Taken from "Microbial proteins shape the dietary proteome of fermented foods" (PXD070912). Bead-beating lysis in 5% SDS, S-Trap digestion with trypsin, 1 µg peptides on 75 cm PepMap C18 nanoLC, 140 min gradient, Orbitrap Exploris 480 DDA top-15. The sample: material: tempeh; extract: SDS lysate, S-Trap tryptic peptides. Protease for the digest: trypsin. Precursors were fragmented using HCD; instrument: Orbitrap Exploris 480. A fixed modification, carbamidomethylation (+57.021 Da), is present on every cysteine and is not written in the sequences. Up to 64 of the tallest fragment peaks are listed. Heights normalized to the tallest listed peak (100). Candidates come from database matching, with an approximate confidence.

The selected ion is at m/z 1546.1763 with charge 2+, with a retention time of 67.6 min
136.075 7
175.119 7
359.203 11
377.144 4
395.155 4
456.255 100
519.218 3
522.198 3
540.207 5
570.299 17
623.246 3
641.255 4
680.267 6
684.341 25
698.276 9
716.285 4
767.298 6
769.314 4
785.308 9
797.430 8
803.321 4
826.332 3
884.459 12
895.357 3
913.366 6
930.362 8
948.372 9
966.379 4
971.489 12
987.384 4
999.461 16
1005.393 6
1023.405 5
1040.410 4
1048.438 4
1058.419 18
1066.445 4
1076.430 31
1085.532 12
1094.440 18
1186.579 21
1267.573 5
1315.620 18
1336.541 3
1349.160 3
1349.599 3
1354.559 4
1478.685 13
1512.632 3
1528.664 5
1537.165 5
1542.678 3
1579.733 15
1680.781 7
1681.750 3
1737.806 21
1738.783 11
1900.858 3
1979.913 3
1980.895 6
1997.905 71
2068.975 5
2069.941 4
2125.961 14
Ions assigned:
175.119 y1 +R
359.203 y3 +PS
456.255 y4 +P
570.299 y5 +N
684.341 y6 +N
797.430 y7 +I
884.459 y8 +S
971.489 y9 +S
1085.532 y10 +N
1186.579 y11 +T
1315.620 y12 +E
1478.685 y13 +Y
1579.733 y14 +T
1680.781 y15 +T
1737.806 y16 +G
1900.858 y17 +Y
1997.905 y18 +P
999.461 y18 2+
2125.961 y20 +GA
1267.573 y24 2+
395.155 b4
716.285 b7 +YGT
803.321 b8 +S
966.379 b9 +Y
1023.405 b10 +G
1094.440 b11 +A
1354.559 b13 +PY
1512.632 b15 +GT
1979.913 y18-H2O
1980.895 y18-NH3
377.144 b4-H2O
540.207 b5-H2O
698.276 b7-H2O
785.308 b8-H2O
948.372 b9-H2O
1005.393 b10-H2O
1076.430 b11-H2O
1336.541 b13-H2O
1066.445 a11
1537.165 prec-H2O 2+
136.075 imm Y
Ranking: {"GSYSYGTSYGAPYGTTYETNSSINNPPSR": "99%"}
Modified residues: none; Explained intensity: 82%; Bond coverage: 23 of 28; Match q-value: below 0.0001; Order not fixed by the main ion series: G1-S4, G6-T7, P27-S28